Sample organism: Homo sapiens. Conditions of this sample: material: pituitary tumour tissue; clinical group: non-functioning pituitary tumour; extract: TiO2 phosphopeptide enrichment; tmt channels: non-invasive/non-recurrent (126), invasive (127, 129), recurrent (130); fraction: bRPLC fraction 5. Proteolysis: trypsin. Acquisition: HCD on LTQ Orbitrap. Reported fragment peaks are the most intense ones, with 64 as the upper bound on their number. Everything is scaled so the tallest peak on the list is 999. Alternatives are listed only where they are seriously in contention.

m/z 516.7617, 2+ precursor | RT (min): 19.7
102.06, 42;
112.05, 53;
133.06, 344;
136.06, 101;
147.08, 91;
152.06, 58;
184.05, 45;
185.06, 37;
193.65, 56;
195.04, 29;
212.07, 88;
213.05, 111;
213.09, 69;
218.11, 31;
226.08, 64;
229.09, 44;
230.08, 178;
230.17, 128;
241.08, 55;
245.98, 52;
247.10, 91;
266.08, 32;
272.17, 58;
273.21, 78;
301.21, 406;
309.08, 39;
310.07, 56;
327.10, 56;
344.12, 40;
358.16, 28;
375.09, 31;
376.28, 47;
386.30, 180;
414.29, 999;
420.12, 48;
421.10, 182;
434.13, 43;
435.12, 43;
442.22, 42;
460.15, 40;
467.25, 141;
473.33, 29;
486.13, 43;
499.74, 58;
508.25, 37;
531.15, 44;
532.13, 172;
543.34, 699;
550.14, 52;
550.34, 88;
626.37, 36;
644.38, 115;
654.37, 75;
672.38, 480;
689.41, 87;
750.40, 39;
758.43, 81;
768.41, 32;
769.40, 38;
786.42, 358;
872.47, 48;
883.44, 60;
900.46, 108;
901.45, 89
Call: [TMT6plex]-ALEENNN, probability 50% / [TMT6plex]-AIEENNN, probability 50%
The I/L forms fit the peaks equally well.
Measured neutral mass: 1031.509 Da
Matched peaks for the first candidate: 102.06 imm(E); 133.06 y1; 229.09 y2-H2O; 230.08 y2-NH3; 230.17 whole tag; 247.10 y2; 273.21 a1; 301.21 b1; 344.12 y3-NH3; 386.30 a2; 414.29 b2; 508.25 parent-NH3(2+); 543.34 b3; 644.38 a4; 654.37 b4-H2O; 672.38 b4; 758.43 a5; 768.41 b5-H2O; 769.40 b5-NH3; 786.42 b5; 872.47 a6; 883.44 b6-NH3; 900.46 b6